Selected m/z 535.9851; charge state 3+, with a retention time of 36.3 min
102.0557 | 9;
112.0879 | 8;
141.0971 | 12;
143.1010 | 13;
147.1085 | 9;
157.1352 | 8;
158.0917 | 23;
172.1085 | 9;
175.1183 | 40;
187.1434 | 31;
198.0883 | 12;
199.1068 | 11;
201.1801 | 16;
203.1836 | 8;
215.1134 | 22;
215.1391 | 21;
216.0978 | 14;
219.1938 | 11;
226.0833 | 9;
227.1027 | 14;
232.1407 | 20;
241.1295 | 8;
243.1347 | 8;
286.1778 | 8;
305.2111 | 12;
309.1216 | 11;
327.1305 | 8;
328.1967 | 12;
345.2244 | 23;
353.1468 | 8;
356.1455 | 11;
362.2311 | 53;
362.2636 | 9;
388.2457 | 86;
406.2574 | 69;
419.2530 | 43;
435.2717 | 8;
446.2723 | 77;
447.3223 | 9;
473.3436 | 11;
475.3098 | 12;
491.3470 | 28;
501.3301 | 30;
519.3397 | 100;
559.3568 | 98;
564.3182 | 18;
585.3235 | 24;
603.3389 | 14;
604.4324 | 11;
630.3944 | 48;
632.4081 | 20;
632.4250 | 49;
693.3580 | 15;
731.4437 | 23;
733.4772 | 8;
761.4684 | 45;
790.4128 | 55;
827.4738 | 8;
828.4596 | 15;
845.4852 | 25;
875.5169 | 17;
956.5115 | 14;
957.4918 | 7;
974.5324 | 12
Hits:
#1 (itraq8)-TLLENTAITIGR | confident, 99%
PTMs: an iTRAQ 8-plex tag on the N-terminus | Chemical formula: C63[13C]7H124N19[15N]O22 | Monoisotopic mass: 1604.9404 Da | Error: -4.3 ppm | Backbone bonds with an ion: 11 of 11 | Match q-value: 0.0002
Assignments: 102.0557 imm(E), 112.0879 imm(R-NH3), 158.0917 y1-NH3, 175.1183 y1, 187.1434 int IT-CO, 198.0883 int NT-H2O, 215.1134 y2-NH3, 215.1391 int IT, 216.0978 int NT, 232.1407 y2, 243.1347 int LE, 286.1778 int TAI, 305.2111 tag ion, 328.1967 y3-NH3, 345.2244 y3, 406.2574 b1, 446.2723 y4, 491.3470 a2, 501.3301 b2-H2O, 519.3397 b2, 559.3568 y5, 604.4324 a3, 630.3944 y6, 632.4250 b3, 731.4437 y7, 733.4772 a4, 761.4684 b4, 827.4738 y8-H2O, 828.4596 y8-NH3, 845.4852 y8, 875.5169 b5, 956.5115 y9-H2O, 957.4918 y9-NH3, 974.5324 y9

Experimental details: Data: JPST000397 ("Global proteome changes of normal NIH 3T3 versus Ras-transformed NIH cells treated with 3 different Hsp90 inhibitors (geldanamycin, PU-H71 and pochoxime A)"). The sample was taken from Mus musculus. Peptides were generated by digestion with trypsin. The experiment used TripleTOF 5600 as its mass spectrometer.